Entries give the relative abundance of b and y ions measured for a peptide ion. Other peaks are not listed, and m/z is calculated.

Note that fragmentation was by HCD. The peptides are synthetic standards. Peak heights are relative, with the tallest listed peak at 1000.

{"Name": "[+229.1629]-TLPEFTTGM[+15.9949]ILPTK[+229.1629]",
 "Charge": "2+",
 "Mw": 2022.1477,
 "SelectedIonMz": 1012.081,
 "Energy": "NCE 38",
 "mz": [331.218, 376.276, 444.302, 477.323, 541.355, 574.376, 670.397, 687.460, 800.544, 817.466, 918.513, 1004.601, 1019.561, 1076.583, 1223.618, 1336.702, 1449.786],
 "y": [680, 300, 630, 50, 20, 1000, 170, 230, 50, 90, 50, 20, 30, 60, 30, 20, 10],
 "ion": ["b1", "y1", "b2", "y2", "b3", "y3", "b4", "y4", "y5", "b5", "b6", "y7", "b7", "b8", "b9", "b10", "b11"]}

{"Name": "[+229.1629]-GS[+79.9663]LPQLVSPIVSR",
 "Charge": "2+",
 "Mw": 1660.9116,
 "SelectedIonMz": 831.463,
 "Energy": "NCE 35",
 "mz": [175.119, 262.151, 287.192, 361.219, 379.232, 454.190, 548.330, 567.274, 571.356, 658.388, 757.457, 792.385, 870.541, 905.469, 998.599, 1004.538, 1091.570, 1095.652, 1208.736, 1301.707],
 "y": [330, 130, 380, 80, 10, 240, 20, 80, 240, 380, 170, 90, 120, 70, 60, 100, 20, 1000, 290, 20],
 "ion": ["y1", "y2", "b1", "y3", "y7^2", "b2", "y10^2", "b3", "y5", "y6", "y7", "b5", "y8", "b6", "y9", "b7", "b8", "y10", "y11", "b10"]}

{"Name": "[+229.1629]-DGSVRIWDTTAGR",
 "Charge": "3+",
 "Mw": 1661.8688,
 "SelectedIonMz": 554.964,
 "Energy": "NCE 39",
 "mz": [175.119, 232.140, 303.178, 345.197, 372.714, 402.219, 404.225, 429.256, 489.251, 505.273, 522.295, 538.286, 579.809, 587.820, 588.319, 620.300, 630.333, 631.336, 659.847, 680.857, 716.375, 744.886, 806.379, 919.463],
 "y": [430, 70, 110, 190, 430, 60, 160, 50, 450, 1000, 90, 30, 890, 20, 210, 450, 120, 20, 600, 210, 140, 210, 360, 160],
 "ion": ["y1", "y2", "y3", "b1", "b5^2", "b2", "y4", "b6^2", "b3", "y5", "b7^2", "y9^2", "b8^2", "y10^2", "b4", "y6", "b9^2", "y11^2", "y12^2", "b10^2", "b11^2", "b12^2", "y7", "y8"]}

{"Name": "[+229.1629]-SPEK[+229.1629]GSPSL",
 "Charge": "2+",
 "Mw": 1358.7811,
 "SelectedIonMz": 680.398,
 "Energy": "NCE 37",
 "mz": [219.134, 316.187, 317.202, 403.219, 450.781, 479.292, 522.300, 522.808, 543.298, 614.851, 817.498, 900.555, 946.541, 957.577, 1043.593, 1044.609],
 "y": [70, 270, 1000, 30, 180, 180, 140, 890, 200, 350, 150, 20, 20, 40, 480, 390],
 "ion": ["y2", "y3", "b1", "y4", "b4^2", "b5^2", "y8^2", "b6^2", "b3", "b8^2", "y6", "b4", "y7", "b5", "y8", "b6"]}

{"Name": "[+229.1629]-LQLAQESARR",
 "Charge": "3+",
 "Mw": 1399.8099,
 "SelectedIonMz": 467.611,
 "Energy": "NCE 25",
 "mz": [175.119, 245.148, 309.670, 343.254, 373.699, 402.257, 409.217, 465.759, 471.313, 489.289, 529.789, 584.397, 613.856, 618.332, 655.434, 746.390, 783.493, 912.535],
 "y": [500, 760, 140, 100, 180, 50, 110, 100, 640, 240, 170, 840, 1000, 200, 600, 150, 180, 320],
 "ion": ["y1", "y4^2", "y5^2", "b1", "y6^2", "y3", "y7^2", "y8^2", "b2", "y4", "y9^2", "b3", "b9^2", "y5", "b4", "y6", "b5", "b6"]}

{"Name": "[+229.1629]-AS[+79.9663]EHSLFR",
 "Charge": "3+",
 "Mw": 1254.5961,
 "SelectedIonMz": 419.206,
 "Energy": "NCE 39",
 "mz": [175.119, 301.207, 322.187, 330.185, 435.271, 522.303, 659.362],
 "y": [830, 170, 300, 120, 320, 1000, 70],
 "ion": ["y1", "b1", "y2", "y5^2", "y3", "y4", "y5"]}

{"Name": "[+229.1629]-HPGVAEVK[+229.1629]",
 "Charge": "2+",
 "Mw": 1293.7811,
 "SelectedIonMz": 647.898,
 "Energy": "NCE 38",
 "mz": [367.229, 376.276, 464.282, 464.787, 475.344, 521.303, 604.387, 620.372, 675.424, 691.409, 820.451, 831.514, 919.520, 928.567],
 "y": [990, 260, 20, 50, 210, 30, 110, 50, 160, 20, 50, 110, 30, 1000],
 "ion": ["b1", "y1", "b2", "y7^2", "y2", "b3", "y3", "b4", "y4", "b5", "b6", "y6", "b7", "y7"]}

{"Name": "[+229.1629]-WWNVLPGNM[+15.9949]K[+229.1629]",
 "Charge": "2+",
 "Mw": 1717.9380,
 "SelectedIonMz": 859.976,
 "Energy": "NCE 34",
 "mz": [376.276, 416.250, 523.311, 602.329, 694.376, 716.372, 791.428, 815.440, 904.512, 928.524, 1003.581, 1082.599, 1117.624, 1196.641, 1303.703],
 "y": [139, 639, 28, 278, 28, 597, 583, 861, 167, 1000, 28, 28, 42, 28, 111],
 "ion": ["y1", "b1", "y2", "b2", "y4", "b3", "y5", "b4", "y6", "b5", "y7", "b7", "y8", "b8", "y9"]}

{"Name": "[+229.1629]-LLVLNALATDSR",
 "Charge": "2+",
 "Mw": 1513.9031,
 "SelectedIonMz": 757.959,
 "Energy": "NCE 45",
 "mz": [175.119, 262.151, 343.254, 377.178, 456.338, 478.226, 549.263, 555.407, 668.491, 733.384, 782.534, 847.427, 853.571, 960.511],
 "y": [250, 1000, 540, 30, 380, 10, 20, 270, 90, 10, 70, 10, 40, 10],
 "ion": ["y1", "y2", "b1", "y3", "b2", "y4", "y5", "b3", "b4", "y7", "b5", "y8", "b6", "y9"]}

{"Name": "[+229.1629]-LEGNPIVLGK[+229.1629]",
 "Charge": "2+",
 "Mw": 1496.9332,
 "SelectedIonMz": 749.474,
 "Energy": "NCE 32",
 "mz": [343.254, 376.276, 433.297, 472.297, 529.318, 546.381, 643.361, 645.450, 758.534, 853.498, 855.586, 952.567, 969.629, 1026.651, 1065.651, 1122.672, 1155.693],
 "y": [370, 210, 650, 470, 200, 590, 1000, 420, 80, 360, 850, 460, 110, 300, 290, 80, 250],
 "ion": ["b1", "y1", "y2", "b2", "b3", "y3", "b4", "y4", "y5", "b6", "y6", "b7", "y7", "y8", "b8", "b9", "y9"]}

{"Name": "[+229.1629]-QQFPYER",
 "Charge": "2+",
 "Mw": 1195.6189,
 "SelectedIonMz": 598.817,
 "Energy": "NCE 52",
 "mz": [175.119, 304.162, 358.229, 467.225, 486.287, 564.278, 633.356, 711.346],
 "y": [910, 80, 900, 30, 1000, 130, 160, 30],
 "ion": ["y1", "y2", "b1", "y3", "b2", "y4", "b3", "y5"]}